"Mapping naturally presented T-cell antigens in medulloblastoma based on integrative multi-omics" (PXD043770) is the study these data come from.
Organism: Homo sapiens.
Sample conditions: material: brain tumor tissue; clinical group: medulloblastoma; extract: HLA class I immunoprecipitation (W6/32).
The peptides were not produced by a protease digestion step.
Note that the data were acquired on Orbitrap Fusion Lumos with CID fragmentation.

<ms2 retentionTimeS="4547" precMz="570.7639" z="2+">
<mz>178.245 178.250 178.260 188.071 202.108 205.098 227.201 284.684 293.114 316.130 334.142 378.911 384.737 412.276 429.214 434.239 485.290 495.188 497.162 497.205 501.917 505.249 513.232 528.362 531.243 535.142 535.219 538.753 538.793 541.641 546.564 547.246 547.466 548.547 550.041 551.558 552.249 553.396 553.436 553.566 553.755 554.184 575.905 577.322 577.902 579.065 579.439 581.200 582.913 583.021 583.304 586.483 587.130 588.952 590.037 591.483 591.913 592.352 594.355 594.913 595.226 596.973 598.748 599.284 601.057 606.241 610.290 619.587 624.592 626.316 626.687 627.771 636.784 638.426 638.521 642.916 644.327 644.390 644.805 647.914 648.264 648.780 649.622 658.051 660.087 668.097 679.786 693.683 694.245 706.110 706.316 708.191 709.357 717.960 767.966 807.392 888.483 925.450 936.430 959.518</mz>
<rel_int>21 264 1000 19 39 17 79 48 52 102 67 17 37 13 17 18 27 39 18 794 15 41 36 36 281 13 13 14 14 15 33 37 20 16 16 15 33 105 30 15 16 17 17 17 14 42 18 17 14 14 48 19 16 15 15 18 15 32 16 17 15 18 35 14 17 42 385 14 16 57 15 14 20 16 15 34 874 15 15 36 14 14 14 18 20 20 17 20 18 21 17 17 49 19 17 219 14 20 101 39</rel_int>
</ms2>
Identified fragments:
mz,ion
644.327,b6
497.205,y3
610.290,y4
531.243,b5
807.392,b7
316.130,y2-H2O
936.430,b8
334.142,y2
626.316,b6-H2O
293.114,int(YE)
709.357,y5
513.232,b5-H2O
205.098,y1
Assignment: DTSQVLYEW
Confidence in the match: confident, 99%
Mods: none; Intensity explained: 49%; Protein: Catenin beta-1 (CTNNB1, P35222); Protein positions: 58-66; Order not shown by the fragments: D1-Q4